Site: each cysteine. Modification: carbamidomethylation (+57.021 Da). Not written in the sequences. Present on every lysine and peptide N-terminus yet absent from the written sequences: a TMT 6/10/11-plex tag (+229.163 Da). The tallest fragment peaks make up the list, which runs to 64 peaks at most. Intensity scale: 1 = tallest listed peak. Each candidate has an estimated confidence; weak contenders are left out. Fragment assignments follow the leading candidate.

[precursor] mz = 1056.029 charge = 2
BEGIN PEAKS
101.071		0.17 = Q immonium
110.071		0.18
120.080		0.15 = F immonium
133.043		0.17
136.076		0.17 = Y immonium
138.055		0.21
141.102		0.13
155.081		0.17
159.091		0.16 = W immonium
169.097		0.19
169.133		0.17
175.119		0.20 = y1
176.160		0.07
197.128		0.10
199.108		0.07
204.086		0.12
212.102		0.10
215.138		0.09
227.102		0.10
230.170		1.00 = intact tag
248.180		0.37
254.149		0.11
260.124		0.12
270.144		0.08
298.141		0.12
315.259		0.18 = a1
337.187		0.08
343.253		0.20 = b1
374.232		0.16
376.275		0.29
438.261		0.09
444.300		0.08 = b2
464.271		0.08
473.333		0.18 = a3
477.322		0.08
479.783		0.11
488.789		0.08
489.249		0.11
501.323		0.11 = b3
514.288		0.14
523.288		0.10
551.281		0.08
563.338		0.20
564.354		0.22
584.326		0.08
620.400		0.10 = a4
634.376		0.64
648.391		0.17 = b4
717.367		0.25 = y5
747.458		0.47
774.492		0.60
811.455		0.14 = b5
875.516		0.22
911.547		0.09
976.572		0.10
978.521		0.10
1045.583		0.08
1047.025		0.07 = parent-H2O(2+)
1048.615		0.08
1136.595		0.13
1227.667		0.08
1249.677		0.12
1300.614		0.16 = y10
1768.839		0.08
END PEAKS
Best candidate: ITGFYPEEIDVEWQR
ID confidence: 0.90
Modified residues: only the fixed ones
Theoretical neutral mass: 2110.0574 Da
Cleavages seen: 7 of 14
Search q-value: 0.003
Termini: one end was not made by the enzyme

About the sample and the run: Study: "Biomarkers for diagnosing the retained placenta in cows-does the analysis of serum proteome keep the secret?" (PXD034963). Sample species: Bos taurus. The study asked whether the serum proteome of dairy cows reveals biomarkers of retained placenta. Serum collected 12-24 h after calving from 9 cows with retained placenta and 6 with physiologic puerperium was compared by TMT-labelled LC-MS/MS, with each run holding five samples plus a pooled internal standard. Experimental condition: material: serum; time: 12-24 h after calving; mixed groups: retained placenta and physiologic puerperium samples plus pooled internal standard. Digestion: trypsin. Spectra from Q Exactive.